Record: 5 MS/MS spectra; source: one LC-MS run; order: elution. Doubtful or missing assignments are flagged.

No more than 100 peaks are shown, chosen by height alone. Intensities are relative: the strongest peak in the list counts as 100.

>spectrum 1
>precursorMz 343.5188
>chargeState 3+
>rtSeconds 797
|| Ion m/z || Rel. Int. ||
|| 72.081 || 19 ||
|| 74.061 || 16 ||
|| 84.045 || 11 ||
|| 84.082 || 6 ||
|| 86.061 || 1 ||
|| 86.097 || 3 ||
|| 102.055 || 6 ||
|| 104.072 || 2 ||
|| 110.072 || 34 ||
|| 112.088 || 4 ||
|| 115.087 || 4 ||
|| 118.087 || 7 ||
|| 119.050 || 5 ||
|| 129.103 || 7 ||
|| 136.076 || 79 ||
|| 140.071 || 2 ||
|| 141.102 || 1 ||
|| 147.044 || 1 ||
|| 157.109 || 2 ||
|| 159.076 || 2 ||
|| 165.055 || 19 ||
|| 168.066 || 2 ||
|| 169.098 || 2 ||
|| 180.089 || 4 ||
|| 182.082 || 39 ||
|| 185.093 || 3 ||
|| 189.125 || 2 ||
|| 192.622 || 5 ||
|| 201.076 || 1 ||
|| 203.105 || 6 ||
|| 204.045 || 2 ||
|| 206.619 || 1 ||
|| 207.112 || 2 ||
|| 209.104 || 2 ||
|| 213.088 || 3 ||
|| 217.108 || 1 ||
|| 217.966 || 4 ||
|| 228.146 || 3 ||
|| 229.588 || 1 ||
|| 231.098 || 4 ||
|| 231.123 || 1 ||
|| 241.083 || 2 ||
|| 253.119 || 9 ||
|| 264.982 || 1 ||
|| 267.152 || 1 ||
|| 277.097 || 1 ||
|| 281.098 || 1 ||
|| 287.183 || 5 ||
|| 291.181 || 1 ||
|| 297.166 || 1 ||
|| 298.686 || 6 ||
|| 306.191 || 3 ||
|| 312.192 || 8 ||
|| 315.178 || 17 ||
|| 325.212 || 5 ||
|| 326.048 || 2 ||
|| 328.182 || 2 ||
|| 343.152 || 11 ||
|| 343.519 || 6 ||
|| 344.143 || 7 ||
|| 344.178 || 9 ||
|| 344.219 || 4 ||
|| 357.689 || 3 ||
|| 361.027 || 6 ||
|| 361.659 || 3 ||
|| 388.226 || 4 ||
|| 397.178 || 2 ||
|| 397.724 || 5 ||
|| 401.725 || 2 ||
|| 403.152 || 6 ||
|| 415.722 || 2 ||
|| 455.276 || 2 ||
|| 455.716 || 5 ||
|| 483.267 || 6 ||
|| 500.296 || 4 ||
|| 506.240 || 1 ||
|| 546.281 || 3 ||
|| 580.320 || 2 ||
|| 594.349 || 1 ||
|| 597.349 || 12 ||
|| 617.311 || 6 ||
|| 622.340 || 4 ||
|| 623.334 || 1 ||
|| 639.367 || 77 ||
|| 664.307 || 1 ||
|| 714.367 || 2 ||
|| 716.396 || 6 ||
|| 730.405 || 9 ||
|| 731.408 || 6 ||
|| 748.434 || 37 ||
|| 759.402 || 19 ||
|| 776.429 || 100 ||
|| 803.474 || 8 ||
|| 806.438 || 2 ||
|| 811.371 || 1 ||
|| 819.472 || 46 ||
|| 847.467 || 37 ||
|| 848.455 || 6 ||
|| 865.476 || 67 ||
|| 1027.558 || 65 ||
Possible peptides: unknown

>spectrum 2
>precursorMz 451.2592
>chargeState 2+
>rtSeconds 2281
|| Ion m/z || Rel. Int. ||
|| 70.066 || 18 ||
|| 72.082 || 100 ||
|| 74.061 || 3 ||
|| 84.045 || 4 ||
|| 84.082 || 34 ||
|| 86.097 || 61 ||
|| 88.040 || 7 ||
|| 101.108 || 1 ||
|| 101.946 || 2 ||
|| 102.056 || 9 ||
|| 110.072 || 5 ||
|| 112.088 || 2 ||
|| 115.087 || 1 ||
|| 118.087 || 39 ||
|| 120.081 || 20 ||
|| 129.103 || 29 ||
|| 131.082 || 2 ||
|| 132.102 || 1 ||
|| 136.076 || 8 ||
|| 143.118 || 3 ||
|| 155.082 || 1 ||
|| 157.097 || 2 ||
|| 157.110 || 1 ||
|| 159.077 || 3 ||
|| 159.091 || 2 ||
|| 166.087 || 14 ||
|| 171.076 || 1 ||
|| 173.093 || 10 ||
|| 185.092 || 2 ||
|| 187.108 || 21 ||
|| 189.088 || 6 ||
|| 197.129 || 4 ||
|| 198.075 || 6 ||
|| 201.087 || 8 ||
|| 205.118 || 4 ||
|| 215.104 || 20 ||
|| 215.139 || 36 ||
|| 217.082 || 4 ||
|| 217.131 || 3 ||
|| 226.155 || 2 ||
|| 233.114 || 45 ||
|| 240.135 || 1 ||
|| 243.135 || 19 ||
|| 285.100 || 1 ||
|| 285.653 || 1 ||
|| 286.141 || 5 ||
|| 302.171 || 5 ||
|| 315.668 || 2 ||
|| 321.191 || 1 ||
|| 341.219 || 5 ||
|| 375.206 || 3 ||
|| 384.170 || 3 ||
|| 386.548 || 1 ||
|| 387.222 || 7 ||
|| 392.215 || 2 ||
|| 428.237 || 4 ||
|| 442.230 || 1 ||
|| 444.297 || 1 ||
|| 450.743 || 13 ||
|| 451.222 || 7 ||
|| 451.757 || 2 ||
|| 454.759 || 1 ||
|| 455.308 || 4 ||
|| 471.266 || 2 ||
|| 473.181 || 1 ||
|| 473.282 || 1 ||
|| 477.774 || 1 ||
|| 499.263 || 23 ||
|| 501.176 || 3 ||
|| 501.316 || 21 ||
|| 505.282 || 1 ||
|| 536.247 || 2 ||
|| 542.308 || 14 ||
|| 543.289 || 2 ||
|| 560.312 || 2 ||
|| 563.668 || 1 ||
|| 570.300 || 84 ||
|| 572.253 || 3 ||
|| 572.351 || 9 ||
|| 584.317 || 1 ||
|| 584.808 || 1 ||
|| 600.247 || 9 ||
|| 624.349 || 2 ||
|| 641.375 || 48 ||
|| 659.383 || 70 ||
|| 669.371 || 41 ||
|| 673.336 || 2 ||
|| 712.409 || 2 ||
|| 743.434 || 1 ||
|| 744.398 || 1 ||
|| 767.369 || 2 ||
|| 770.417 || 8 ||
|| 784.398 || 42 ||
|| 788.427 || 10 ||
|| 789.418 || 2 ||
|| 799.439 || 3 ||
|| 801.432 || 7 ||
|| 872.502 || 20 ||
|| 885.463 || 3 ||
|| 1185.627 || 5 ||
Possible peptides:
- LESAGARVV, very strong
Marked peaks: Imm-V 72.08 | Imm-E-H2O 84.05 | Imm-L/I 86.10 | Imm-E 102.06 | Imm-R-NH3 112.09 | y1 118.09 | int SA-CO 131.08 | int SA 159.08 | int ES-CO 189.09 | a2 215.14 | int ES 217.08 | b2 243.14 | a3 302.17 | y7-H2O++ 321.19 | y4 444.30 | y5 501.32 | y6 572.35 | y7-H2O 641.38 | y7 659.38 | y8-H2O 770.42 | y8 788.43

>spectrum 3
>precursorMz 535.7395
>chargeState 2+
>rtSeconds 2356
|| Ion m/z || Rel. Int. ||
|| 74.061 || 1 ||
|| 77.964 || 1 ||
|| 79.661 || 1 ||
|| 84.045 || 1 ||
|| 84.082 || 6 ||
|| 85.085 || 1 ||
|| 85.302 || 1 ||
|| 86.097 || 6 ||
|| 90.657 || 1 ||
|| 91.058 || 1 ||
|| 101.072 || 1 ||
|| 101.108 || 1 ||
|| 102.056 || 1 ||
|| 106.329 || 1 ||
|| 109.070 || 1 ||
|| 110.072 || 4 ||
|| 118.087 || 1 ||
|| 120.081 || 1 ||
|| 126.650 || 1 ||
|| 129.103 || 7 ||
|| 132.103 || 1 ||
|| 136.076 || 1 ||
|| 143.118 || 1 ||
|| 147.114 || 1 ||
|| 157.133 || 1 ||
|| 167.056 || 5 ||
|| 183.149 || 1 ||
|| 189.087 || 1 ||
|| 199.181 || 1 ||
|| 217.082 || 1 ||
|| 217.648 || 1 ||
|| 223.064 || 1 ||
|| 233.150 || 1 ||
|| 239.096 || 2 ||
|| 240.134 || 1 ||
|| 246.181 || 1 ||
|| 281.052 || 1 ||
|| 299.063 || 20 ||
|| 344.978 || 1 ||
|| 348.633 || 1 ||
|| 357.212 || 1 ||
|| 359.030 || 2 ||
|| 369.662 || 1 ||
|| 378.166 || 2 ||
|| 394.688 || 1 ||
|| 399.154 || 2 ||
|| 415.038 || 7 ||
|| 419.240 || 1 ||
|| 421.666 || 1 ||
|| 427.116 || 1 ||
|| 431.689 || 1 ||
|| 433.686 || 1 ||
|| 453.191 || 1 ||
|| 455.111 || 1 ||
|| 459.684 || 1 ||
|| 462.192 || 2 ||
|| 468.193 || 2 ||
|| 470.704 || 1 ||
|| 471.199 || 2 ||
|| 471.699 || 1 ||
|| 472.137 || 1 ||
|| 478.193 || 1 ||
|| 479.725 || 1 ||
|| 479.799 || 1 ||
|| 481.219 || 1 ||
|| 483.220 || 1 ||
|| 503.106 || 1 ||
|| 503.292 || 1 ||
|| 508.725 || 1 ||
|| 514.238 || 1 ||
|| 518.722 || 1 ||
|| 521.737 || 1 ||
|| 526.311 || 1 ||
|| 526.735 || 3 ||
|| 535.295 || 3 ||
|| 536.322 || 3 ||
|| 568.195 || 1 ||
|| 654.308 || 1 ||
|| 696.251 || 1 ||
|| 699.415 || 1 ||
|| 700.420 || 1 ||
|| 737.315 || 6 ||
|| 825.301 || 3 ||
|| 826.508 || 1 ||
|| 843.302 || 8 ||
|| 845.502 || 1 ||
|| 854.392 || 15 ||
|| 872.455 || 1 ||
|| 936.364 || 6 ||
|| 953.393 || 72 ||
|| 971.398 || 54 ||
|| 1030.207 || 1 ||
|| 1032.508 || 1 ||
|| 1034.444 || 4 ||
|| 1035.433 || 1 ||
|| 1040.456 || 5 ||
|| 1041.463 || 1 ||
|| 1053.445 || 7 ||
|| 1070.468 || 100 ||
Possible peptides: no peptide assigned

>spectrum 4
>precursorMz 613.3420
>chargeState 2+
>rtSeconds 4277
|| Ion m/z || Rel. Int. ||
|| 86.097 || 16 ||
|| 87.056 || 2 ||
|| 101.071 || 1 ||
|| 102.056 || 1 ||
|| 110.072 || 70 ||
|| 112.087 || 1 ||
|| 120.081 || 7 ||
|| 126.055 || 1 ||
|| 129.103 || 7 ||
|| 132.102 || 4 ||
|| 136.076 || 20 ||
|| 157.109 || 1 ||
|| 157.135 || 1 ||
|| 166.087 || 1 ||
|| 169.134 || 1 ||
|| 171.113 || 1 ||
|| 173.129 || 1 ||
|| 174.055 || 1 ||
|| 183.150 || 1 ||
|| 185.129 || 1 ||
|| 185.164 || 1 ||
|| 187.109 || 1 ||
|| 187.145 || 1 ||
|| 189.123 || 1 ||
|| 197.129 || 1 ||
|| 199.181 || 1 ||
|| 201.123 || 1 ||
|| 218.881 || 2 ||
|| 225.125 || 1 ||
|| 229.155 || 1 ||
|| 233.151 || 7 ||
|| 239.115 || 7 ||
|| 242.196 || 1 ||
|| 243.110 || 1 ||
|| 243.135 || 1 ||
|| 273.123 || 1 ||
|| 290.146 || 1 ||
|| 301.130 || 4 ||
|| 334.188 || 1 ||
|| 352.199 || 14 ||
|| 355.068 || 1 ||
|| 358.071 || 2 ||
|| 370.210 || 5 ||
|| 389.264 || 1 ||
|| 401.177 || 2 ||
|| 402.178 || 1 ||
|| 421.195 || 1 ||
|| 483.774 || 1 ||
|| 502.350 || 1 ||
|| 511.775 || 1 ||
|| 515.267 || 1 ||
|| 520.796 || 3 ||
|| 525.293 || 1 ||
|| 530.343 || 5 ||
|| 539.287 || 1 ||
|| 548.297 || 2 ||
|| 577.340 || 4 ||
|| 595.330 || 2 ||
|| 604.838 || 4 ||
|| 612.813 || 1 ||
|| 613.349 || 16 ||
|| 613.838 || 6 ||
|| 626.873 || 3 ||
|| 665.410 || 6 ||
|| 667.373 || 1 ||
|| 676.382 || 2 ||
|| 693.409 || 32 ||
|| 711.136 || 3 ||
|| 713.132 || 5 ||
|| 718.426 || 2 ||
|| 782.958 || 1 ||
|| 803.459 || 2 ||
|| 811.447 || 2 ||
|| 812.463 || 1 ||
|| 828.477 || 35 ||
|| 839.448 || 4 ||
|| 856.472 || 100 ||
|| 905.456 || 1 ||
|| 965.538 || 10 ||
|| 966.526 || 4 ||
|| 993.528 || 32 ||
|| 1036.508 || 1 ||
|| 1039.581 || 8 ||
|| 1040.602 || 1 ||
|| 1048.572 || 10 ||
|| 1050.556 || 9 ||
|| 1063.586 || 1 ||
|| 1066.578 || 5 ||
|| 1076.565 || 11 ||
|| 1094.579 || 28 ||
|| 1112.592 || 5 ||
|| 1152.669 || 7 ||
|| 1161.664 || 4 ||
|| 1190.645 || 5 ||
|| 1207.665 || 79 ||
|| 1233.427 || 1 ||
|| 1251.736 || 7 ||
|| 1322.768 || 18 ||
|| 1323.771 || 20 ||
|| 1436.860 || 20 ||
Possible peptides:
- RLFLYYHTL, strong
Marked peaks: Imm-L/I 86.10 | Imm-H 110.07 | Imm-R-NH3 112.09 | Imm-F 120.08 | y1 132.10 | Imm-Y 136.08 | y2 233.15 | int HT 239.12 | a2 242.20 | int YH 301.13 | y3-H2O 352.20 | y3 370.21 | a3 389.26 | int YHT 402.18 | a4 502.35 | y4-H2O 515.27 | b4 530.34 | b8-NH3++ 539.29 | a5 665.41 | b5-NH3 676.38 | b5 693.41 | a6 828.48 | b6-NH3 839.45 | b6 856.47 | a7 965.54 | b7 993.53 | a8 1066.58 | b8-H2O 1076.57 | b8 1094.58

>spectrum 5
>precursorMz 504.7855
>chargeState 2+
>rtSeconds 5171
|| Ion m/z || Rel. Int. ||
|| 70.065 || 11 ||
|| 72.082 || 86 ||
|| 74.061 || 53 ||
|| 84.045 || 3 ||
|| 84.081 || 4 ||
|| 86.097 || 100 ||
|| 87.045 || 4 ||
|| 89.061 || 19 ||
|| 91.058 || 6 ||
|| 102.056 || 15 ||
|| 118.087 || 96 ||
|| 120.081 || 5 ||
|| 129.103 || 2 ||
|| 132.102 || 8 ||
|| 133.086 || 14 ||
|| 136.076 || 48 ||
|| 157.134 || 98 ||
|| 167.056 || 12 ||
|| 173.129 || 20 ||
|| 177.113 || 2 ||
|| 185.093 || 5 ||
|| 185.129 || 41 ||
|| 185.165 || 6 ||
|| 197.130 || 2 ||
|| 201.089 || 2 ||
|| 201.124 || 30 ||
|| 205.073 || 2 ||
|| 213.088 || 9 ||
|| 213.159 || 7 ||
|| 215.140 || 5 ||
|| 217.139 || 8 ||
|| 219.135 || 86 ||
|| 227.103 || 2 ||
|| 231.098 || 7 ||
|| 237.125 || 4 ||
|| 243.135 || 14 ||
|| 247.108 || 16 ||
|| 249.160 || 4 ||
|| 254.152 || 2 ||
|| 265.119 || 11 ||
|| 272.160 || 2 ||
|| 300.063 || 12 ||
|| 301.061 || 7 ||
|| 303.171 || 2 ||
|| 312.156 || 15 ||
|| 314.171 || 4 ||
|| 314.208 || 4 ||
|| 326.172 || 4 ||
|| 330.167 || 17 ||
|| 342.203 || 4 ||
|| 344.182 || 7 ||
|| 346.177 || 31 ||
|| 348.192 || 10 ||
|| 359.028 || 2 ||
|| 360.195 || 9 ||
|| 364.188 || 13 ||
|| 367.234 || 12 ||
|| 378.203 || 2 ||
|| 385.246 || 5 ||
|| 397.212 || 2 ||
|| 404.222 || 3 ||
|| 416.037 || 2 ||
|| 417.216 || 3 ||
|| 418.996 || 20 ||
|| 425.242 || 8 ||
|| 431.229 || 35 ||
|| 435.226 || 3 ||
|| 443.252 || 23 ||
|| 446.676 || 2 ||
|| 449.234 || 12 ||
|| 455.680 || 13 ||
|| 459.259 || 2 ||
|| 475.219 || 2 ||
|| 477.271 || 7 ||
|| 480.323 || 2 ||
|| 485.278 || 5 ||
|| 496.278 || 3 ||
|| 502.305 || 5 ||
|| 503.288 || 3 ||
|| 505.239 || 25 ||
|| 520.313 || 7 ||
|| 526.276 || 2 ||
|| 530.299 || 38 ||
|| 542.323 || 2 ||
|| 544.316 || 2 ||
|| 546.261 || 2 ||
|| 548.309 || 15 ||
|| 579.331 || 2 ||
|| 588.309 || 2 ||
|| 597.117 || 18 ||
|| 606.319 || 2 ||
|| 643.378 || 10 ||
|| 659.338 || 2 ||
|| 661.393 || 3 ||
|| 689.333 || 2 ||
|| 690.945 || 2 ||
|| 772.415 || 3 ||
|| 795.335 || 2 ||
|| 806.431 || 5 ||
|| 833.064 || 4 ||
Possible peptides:
- ALYTVIETV, very strong
Marked peaks: Imm-V 72.08 | Imm-T 74.06 | Imm-E-H2O 84.05 | Imm-L/I 86.10 | Imm-E 102.06 | y1 118.09 | Imm-Y 136.08 | a2 157.13 | b2 185.13 | int VI-CO 185.17 | y2-H2O 201.12 | int ET-H2O 213.09 | int VI 213.16 | int IE-CO 215.14 | y2 219.14 | int ET 231.10 | int YT-CO 237.13 | int IE 243.14 | int YT-H2O 247.11 | int YT 265.12 | int TVI 314.21 | int IET-H2O 326.17 | y3-H2O 330.17 | int VIE 342.20 | int IET 344.18 | int YTV-H2O 346.18 | b3 348.19 | int LYT-H2O 360.20 | int YTV 364.19 | int LYT 378.20 | b4-H2O 431.23 | y4-H2O 443.25 | int LYTV 477.27 | a5 520.31 | b5-H2O 530.30 | y5-H2O 542.32 | b5 548.31 | b6-H2O 643.38 | b6 661.39 | y7-H2O 806.43

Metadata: Species: Homo sapiens. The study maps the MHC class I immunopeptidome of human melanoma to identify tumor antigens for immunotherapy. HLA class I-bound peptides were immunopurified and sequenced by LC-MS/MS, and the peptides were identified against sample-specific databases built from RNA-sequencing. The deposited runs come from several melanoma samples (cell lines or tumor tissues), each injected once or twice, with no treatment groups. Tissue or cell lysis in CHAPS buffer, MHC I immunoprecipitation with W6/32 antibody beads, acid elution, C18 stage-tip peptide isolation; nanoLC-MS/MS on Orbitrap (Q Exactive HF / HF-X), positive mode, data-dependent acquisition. Experimental condition: extract: MHC class I immunoprecipitated peptides. Measurement was carried out with no protease digestion.